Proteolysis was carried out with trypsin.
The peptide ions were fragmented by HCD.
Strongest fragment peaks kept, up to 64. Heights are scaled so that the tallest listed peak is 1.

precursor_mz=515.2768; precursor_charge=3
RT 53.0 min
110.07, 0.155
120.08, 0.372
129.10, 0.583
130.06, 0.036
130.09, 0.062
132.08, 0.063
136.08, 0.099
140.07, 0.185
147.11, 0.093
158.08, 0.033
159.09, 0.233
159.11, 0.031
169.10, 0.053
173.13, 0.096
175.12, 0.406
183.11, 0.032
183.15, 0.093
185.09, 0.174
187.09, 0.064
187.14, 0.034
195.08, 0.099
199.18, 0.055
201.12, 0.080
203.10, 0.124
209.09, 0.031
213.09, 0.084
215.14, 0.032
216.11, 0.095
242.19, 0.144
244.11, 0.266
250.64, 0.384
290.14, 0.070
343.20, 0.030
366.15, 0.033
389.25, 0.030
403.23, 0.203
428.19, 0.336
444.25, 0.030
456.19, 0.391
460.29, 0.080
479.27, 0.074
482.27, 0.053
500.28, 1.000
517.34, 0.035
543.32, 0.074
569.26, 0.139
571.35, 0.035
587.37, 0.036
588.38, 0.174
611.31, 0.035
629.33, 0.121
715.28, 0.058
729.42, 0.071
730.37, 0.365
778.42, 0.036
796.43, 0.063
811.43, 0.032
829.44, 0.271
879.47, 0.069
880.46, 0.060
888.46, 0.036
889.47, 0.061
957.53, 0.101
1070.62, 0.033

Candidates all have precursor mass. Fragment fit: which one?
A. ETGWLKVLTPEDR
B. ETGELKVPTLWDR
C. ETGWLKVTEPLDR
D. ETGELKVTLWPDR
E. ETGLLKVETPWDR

It's C: ETGWLKVTEPLDR.

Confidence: high
Matched peaks: 159.09 immonium W; 173.13 internal VT-CO; 175.12 y1; 183.11 internal VT-H2O; 201.12 internal VT; 203.10 a2; 213.09 b2-H2O; 216.11 internal GW-CO; 242.19 internal LK; 244.11 internal GW; 250.64 y4++; 290.14 y2; 403.23 y3; 456.19 b4-H2O; 479.27 y8++; 482.27 y4-H2O; 500.28 y4; 569.26 b5-H2O; 611.31 y5-H2O; 629.33 y5; 730.37 y6; 796.43 b7-H2O; 811.43 y7-H2O; 829.44 y7; 957.53 y8; 1070.62 y9